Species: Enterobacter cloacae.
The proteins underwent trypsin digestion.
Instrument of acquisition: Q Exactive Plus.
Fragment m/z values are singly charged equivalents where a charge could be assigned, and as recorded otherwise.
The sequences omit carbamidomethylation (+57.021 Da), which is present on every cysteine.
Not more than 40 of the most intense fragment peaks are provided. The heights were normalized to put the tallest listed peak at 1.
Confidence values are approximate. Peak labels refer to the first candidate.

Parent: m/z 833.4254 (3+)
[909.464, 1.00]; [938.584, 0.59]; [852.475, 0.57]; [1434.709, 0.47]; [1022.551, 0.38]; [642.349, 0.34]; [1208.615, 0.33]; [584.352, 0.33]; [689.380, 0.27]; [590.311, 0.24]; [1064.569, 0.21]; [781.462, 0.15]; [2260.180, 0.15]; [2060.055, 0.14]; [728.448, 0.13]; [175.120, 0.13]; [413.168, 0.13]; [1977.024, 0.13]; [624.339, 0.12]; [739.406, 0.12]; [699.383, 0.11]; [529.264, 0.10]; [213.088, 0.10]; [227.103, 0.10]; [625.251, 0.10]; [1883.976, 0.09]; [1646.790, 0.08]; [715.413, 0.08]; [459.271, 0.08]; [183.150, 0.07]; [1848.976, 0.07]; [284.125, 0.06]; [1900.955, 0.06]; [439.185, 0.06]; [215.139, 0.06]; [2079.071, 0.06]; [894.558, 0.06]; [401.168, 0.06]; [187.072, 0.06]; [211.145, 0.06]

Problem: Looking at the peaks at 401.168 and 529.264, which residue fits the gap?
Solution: Between the peaks lies a gap of 128.096, matching lysine (K), for which the residue mass is 128.095.

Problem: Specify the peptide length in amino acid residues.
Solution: The peptide is 23 residues long.

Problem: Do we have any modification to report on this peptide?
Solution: No modifications to list.

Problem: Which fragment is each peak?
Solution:
y1 +R 175.120
y4 +NAV 459.271
y5 +M 590.311
y6 +V 689.380
y8 +GY 909.464
y9 +L 1022.551
y11 +GE 1208.615
y13 +PE 1434.709
y15 +PD 1646.790
b2 +AD 187.072
b4 +VD 401.168
b5 +K 529.264
b6 +L 642.349
b7 +P 739.406
b10 +IPD 1064.569
b6-18 624.339
internal LP-28 183.150
internal LP 211.145
internal PD 213.088
internal PE 227.103
internal PEG 284.125
internal PEGE 413.168
internal PDPE 439.185
internal PDPEGE 625.251

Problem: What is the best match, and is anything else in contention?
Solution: ADVDKLPIPDPEGELGYVMNAVR (confidence 99%)